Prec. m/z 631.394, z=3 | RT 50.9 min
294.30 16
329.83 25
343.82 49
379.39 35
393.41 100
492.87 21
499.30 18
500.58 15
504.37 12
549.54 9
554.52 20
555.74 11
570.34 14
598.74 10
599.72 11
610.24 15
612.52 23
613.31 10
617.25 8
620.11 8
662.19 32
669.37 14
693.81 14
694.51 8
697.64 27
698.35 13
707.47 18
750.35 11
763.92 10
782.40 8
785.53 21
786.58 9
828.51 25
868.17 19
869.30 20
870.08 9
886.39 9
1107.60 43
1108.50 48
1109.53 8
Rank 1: [+229.1629]-K[+229.1629]VVPC[+125.0477]LVAPVAGR, probability 0.99
Modified residues: a TMT 6/10/11-plex tag on the N-terminus, a TMT 6/10/11-plex tag on K1 and N-ethylmaleimide on C5 | Explained intensity: 50% | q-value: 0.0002 | Source protein: Filamin-B (Flnb, Q80X90) | Protein positions: 987-999 | Species: Mus musculus | Observed mass: 1891.160 Da | Order not shown by the fragments: P4-C5, P9-R13
Fragment annotation:
294.30 b1++
343.82 b2++
393.41 b3++
499.30 y5+
554.52 y10++
570.34 y6+
612.52 b6++
662.19 b7++
669.37 y7+
697.64 b8++
782.40 y8+
785.53 b3+
786.58 b3+ M+1
1107.60 y10+

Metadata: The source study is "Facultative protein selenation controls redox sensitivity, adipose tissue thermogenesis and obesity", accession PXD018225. Sampled organism(s): Mus musculus. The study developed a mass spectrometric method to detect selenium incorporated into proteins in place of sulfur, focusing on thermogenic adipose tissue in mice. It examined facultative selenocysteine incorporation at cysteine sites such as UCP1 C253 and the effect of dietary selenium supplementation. Protease used: trypsin. These are CID spectra acquired on LTQ Orbitrap Velos. Fragment m/z values are accurate only to about 0.5.